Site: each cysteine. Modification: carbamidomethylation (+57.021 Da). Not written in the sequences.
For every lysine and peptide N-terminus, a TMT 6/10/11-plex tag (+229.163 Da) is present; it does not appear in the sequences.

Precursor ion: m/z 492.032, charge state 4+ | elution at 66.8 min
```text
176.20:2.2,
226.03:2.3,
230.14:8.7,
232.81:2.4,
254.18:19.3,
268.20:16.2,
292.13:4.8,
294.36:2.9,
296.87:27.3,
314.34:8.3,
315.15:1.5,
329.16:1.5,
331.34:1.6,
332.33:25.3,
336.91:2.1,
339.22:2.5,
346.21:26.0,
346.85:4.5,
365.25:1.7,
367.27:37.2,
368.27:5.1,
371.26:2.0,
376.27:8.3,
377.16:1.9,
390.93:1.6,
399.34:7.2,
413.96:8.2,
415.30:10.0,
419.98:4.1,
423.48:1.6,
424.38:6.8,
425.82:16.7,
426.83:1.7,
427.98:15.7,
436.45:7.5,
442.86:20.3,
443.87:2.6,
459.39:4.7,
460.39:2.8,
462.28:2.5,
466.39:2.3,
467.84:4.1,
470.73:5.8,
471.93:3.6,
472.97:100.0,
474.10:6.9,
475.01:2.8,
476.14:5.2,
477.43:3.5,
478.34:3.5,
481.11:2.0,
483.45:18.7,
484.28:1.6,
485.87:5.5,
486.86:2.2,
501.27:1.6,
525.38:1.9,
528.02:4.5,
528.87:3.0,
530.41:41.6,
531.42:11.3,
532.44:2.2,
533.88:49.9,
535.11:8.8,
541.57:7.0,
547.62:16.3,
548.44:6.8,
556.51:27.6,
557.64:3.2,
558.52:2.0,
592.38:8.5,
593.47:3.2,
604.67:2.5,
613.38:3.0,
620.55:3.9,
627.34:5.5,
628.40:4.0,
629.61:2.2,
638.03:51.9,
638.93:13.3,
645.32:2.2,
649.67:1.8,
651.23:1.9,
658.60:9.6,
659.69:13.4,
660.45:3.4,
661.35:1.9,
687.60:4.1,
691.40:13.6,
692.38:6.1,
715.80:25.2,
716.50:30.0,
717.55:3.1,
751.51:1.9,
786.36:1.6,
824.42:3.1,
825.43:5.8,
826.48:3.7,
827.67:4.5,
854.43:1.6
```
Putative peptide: HPAGVYQVSGLHNK (confidence 99%)
Mods: only the fixed ones
Calculated monoisotopic mass: 1964.0998 Da
Cleavages seen: 8 of 13
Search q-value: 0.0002
Source protein: Tensin-1 (TNS1, Q9HBL0)
Position in protein: 1353-1366
Taxon: Homo sapiens
Observed mass: 1964.099 Da
Explained peaks: b3++ (268.20); b4++ (296.87); y3++ (314.34); a1 (339.22); b5++ (346.21); b1 (367.27); b1 M+1 (368.27); y1 (376.27); y1 M+1 (377.16); y9+++ (425.82); b6++ (427.98); y6++ (442.86); y13+++ (533.88); y8++ (556.51); b4 (592.38); b4 M+1 (593.47); y3 (627.34); y9++ (638.03); b5 (691.40); b5 M+1 (692.38); y11++ (715.80)

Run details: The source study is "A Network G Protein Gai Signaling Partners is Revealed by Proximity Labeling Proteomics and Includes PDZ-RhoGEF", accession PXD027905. Species of origin: Homo sapiens. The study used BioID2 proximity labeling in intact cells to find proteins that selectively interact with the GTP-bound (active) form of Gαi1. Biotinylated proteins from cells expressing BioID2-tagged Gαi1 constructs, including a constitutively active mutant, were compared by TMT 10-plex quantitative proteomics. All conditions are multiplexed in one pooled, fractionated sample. Peptides were produced with trypsin as the protease. Instrument and fragmentation method: Orbitrap Fusion, CID. Fragments were measured at unit resolution, so match them within 0.5 m/z.